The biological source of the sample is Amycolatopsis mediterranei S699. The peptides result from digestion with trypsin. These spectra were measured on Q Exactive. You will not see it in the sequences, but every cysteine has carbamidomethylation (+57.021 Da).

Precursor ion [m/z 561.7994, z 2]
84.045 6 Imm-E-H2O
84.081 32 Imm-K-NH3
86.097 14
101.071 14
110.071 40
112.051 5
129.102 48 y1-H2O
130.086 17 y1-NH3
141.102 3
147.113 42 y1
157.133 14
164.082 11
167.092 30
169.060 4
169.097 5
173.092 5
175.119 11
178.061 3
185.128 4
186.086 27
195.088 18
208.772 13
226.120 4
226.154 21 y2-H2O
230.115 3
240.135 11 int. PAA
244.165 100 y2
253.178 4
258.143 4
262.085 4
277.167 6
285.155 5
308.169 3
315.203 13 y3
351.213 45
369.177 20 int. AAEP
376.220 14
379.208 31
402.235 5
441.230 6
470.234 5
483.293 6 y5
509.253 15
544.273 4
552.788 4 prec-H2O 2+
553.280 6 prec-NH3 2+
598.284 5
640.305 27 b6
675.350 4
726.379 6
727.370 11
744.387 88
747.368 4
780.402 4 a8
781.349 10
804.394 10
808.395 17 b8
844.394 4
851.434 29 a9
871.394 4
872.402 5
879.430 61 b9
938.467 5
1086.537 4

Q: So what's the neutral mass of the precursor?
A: That works out to 1121.584 Da: (m/z − 1.00728) × 2.

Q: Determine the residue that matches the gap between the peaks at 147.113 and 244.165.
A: For a gap of 97.052, the match is proline (P), with residue mass 97.053.

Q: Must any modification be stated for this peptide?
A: No, none to report.

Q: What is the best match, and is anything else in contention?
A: RPDAAEPAAPK (probable, 90%)
Looks chimeric with: ALGHPAAETQK, charge 2, m/z 561.80; its peaks: 185.13 = b2, 376.22 = y3, 379.21 = b4, 744.39 = y7, 938.47 = y9